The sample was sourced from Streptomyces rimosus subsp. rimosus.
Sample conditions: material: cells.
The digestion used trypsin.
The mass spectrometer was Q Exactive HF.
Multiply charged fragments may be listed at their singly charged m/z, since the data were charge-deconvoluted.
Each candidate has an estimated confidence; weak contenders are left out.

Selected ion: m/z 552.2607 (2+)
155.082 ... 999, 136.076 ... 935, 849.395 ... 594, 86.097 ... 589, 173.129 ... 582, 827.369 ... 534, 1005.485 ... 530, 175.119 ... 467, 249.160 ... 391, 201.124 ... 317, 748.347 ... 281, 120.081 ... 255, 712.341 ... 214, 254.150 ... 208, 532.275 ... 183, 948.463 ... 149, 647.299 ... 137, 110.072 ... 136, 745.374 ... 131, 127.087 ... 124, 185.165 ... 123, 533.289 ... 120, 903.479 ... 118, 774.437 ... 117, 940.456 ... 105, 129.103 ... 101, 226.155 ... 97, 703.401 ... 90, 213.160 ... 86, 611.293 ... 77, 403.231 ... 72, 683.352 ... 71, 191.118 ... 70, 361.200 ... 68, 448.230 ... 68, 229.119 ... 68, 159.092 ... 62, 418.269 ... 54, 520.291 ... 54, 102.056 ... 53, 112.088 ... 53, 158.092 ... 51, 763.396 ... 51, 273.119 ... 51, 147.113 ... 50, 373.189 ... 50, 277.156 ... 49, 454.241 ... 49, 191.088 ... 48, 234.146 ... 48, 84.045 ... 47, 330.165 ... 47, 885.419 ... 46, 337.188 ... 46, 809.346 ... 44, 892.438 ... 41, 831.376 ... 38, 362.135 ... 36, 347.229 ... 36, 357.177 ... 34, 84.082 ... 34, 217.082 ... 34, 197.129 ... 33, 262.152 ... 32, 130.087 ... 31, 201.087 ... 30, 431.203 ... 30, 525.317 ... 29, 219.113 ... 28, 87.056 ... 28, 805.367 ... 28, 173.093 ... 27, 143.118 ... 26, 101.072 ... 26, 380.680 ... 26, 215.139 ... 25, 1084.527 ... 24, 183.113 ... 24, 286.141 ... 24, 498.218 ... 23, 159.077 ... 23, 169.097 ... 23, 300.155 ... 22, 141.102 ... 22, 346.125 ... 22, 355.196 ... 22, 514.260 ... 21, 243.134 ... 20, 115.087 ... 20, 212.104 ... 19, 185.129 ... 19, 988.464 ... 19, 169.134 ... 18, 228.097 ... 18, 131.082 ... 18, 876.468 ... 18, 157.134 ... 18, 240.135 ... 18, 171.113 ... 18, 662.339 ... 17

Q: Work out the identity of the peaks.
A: immonium Y at 136.076 | immonium L/I at 86.097 | y6 at 827.369 | y1 at 175.119 | a2 at 249.160 | y5 at 712.341 | y7 at 940.456 | y4 at 611.293 | y3 at 448.230 | immonium W at 159.092 | immonium R-NH3 at 112.088 | y1-NH3 at 158.092 | b2 at 277.156 | int(LDT) at 330.165 | y2 at 262.152 | y3-NH3 at 431.203

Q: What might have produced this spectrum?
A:
1. YLDTYWSR (confidence 99%)

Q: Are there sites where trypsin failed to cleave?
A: Zero missed sites.

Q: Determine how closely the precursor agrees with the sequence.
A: Taking 552.2615 as the calculated m/z, the error equals -1.4 ppm.

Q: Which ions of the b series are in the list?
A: b2.